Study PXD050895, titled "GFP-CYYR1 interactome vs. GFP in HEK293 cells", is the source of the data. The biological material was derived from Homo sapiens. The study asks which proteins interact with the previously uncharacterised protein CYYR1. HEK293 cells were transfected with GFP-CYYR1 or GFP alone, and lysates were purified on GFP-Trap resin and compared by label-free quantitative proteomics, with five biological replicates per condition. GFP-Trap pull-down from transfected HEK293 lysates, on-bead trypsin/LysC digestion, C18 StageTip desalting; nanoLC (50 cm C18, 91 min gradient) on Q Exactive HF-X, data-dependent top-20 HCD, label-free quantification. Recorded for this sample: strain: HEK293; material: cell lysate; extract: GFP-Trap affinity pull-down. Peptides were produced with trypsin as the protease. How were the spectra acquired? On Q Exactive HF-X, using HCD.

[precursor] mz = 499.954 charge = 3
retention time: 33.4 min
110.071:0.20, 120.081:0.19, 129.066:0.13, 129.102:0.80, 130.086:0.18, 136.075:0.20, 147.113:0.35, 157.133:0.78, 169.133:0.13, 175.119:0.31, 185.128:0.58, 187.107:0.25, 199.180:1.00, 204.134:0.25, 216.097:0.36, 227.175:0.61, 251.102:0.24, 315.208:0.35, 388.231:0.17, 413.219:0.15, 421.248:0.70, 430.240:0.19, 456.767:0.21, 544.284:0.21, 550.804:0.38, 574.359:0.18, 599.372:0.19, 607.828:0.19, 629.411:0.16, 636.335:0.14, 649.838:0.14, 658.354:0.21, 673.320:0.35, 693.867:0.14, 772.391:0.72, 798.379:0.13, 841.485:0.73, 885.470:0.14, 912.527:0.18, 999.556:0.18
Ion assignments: 147.113: y1+ +K, 204.134: y2+ +G, 574.359: y6+, 636.335: y12++, 227.175: b2+ +LL, 413.219: b7++, 129.102: y1-H2O+, 130.086: y1-NH3+, 187.107: y2-NH3+, 199.180: a2+, 110.071: immonium H
Putative IDs:
* LLM(+15.99)HGKEVGSIIGK, probability 90%
Calculated monoisotopic mass: 1496.8385 Da
Cleavages seen: 5 of 13
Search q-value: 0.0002
Observed mass: 1496.840 Da
Probable second peptide in the scan: LATNTSAPDLKNVR/3 at m/z 500.61, with 175.119: y1+, 185.128: b2+, 388.231: y3+, 629.411: y5+, 841.485: y7+, 912.527: y8+, 999.556: y9+